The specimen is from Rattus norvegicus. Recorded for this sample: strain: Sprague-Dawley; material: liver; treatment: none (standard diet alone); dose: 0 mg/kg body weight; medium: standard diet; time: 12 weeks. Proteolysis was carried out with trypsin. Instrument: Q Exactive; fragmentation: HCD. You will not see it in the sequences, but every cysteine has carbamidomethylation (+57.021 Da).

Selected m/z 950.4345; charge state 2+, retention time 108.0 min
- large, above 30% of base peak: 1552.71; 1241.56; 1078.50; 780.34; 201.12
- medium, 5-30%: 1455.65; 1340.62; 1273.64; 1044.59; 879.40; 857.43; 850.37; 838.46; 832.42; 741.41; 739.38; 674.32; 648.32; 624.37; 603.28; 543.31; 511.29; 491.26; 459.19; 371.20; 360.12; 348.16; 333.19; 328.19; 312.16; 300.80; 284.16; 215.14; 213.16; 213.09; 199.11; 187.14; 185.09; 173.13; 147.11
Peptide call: SLM[Oxidation]PDVYQAVCEGTWK
Match probability: 0.99
Chemical formula: C83H126N20O27S2 | Mass error: +0.1 ppm | Explained intensity: 70% | Backbone bonds with an ion: 11 of 15 | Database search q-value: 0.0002 | Protein match: Long-chain fatty acid transport protein 5 (Slc27a5, Q9ES38) | Location: 674-689 | Species: Rattus norvegicus | Neutral mass: 1898.854 Da
Fragment assignments:
mz,ion
1552.71,y13
1241.56,y10
201.12,b2
780.34,y6
1078.50,y9
348.16,b3
173.13,a2
213.09,int(PD)
284.16,b3-CH4SO
879.40,y7
312.16,int(PDV)
1340.62,y11
147.11,y1
1455.65,y12
333.19,y2
603.28,y5-NH3
459.19,int(M[Oxidation]PDV)
491.26,y4
185.09,int(PD-CO)
360.12,int(M[Oxidation]PD)
850.37,y14(2+)